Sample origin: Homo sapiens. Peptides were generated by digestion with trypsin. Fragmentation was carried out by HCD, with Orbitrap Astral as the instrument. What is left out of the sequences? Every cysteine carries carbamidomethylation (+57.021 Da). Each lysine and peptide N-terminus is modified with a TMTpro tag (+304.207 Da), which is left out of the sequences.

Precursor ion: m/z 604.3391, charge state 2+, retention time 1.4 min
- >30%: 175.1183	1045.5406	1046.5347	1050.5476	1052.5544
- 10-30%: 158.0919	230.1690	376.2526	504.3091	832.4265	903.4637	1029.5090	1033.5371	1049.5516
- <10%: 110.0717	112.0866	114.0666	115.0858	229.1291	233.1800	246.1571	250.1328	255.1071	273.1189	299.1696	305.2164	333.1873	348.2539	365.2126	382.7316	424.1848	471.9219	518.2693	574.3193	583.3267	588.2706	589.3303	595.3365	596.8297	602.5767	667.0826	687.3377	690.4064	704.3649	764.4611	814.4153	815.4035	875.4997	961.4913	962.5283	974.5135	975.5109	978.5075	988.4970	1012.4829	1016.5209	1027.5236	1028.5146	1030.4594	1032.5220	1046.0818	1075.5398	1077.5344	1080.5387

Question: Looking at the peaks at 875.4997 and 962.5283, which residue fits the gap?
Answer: Observed 87.0286, residue mass 87.0320, matched to serine (S).

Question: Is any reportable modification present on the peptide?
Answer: No modification to report.

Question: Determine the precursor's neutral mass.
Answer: Evaluating 2 × (m/z − 1.00728) gives 1206.664 Da.

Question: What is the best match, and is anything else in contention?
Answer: AQVSGQSAR
How sure: 0.99

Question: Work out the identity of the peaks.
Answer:
  112.0866 immonium R-NH3
  158.0919 y1-NH3
  175.1183 y1
  229.1291 y2-NH3
  246.1571 y2
  255.1071 int(SGQ-H2O)
  273.1189 int(SGQ)
  305.2164 cleaved tag
  333.1873 y3
  348.2539 a1
  376.2526 b1
  504.3091 b2
  518.2693 y5
  588.2706 y6-NH3
  595.3365 precursor-H2O²⁺
  687.3377 y7-NH3
  690.4064 b4
  704.3649 y7
  814.4153 y8-H2O
  815.4035 y8-NH3
  832.4265 y8
  875.4997 b6
  962.5283 b7
  1016.5209 b8-NH3

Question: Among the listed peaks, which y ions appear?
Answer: y1, y2, y3, y5, y7 and y8.

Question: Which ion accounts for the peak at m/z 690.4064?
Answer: That peak, m/z 690.4064, is b4: the first 4 residues (AQVS), charge 1+.